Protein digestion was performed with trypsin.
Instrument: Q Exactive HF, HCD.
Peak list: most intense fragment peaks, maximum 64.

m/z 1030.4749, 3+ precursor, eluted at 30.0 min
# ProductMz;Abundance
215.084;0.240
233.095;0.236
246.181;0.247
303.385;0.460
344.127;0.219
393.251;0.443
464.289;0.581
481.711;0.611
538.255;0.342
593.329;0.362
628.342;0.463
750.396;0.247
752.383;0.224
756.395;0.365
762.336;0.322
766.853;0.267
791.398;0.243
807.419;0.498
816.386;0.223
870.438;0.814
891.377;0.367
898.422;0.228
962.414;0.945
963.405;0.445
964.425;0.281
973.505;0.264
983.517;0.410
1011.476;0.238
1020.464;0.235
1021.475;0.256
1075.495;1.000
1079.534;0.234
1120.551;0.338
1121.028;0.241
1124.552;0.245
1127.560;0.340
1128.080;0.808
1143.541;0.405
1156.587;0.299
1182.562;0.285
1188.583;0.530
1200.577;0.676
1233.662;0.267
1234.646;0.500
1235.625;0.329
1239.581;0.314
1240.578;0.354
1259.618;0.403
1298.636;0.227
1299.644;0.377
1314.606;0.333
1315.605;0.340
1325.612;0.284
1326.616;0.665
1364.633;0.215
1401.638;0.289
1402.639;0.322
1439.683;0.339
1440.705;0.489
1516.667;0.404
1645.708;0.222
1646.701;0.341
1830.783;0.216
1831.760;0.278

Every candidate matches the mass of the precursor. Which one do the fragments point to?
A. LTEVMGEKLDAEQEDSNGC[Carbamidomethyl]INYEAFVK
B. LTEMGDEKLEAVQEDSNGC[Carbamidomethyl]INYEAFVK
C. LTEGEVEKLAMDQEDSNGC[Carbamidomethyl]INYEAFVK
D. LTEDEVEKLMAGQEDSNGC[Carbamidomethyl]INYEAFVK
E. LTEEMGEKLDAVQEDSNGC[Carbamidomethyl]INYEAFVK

D: LTEDEVEKLMAGQEDSNGC[Carbamidomethyl]INYEAFVK. Matched fragment ions of the b and y series: 13 for A, 13 for B, 13 for C, 16 for D and 13 for E.

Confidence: strong
Identified fragments: 870.438 y7, 1200.577 y10, 464.289 y4, 1188.583 b10, 393.251 y3, 983.517 y8, 1143.541 y9, 1516.667 y13, 1259.618 b11, 756.395 y6, 593.329 y5, 1646.701 y14 M+1, 1315.605 y11 M+1, 1314.606 y11, 1402.639 y12 M+1, 1401.638 y12, 1182.562 y10-H2O, 246.181 y2, 1298.636 b12-H2O, 1645.708 y14, 1830.783 y16, 1364.633 y24-H2O++